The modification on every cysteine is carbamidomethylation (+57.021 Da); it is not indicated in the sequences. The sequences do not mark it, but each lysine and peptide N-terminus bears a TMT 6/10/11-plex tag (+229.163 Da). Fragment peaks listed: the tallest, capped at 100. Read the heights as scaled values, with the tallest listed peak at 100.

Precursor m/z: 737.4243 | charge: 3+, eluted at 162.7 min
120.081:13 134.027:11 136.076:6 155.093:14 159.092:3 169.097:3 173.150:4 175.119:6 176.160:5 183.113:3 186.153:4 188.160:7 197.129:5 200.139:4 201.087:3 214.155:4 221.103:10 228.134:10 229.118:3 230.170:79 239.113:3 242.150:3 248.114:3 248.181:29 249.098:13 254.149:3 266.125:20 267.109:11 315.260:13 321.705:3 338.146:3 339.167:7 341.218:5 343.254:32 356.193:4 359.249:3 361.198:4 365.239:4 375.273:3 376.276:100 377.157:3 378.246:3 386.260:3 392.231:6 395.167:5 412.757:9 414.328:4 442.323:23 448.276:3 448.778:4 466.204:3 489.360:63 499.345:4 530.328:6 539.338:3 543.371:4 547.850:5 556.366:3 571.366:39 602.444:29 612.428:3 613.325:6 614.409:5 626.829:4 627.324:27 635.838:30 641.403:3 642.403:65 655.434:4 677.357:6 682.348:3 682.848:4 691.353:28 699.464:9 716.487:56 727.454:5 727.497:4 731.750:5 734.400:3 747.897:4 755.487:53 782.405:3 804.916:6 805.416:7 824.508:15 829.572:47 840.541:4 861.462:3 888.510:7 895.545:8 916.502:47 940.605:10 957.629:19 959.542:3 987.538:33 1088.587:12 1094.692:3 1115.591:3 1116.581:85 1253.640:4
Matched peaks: no ion series assigned
Rank 1: unknown

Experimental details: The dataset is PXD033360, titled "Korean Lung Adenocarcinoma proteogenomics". The sample was prepared from Homo sapiens. Digestion enzyme: trypsin. Instrument and fragmentation method: Q Exactive, HCD.